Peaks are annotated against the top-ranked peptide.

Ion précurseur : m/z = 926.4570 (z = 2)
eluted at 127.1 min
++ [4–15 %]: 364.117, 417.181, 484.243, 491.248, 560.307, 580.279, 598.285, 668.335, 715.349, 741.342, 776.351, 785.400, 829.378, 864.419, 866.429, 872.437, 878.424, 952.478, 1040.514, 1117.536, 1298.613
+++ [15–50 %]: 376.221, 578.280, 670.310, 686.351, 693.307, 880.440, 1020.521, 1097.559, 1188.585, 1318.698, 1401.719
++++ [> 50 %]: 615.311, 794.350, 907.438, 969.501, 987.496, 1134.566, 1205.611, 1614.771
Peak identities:
376.22	y4
491.25	y5 +N(deam)
578.28	y6 +S
693.31	y7 +D
794.35	y8 +T
907.44	y9 +L
1020.52	y10 +L
1134.57	y11 +N
1205.61	y12 +A
1318.70	y13 +I
776.35	y8-H2O
1117.54	y11-NH3
1188.59	y12-NH3
1401.72	y14-CH4SO
364.12	int. SEM(ox)
Likeliest peptide: VASEM(ox)IANLLTDSN(deam)SAAK
Confidence in the match: 0.98
Modifications: oxidation on M5 and deamidation on N14
Chemical formula: C76H130N20O31S
Calculated mass: 1850.8932 Da
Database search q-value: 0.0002
Protein: Pyrophosphate--fructose 6-phosphate 1-phosphotransferase (BN1205_067980, B9Q857)
Protein's organism: Toxoplasma gondii
Order not fixed by the main ion series: V1-M5, S15-K18

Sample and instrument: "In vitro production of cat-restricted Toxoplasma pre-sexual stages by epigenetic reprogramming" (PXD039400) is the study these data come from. Species listed for the study: Homo sapiens and Toxoplasma gondii RH. Recorded for this sample: strain: RH AP2XII-1 mAID / AP2XI-2 mAID; material: infected human foreskin fibroblast cells; genotype: AP2XII-1 and AP2XI-2 conditional double knockdown (auxin-inducible degron); treatment: indole-3-acetic acid (AP2 depletion); time: 48 h; medium: DMEM with 10% fetal bovine serum. Enzyme: trypsin. Analysis was carried out on Q Exactive HF.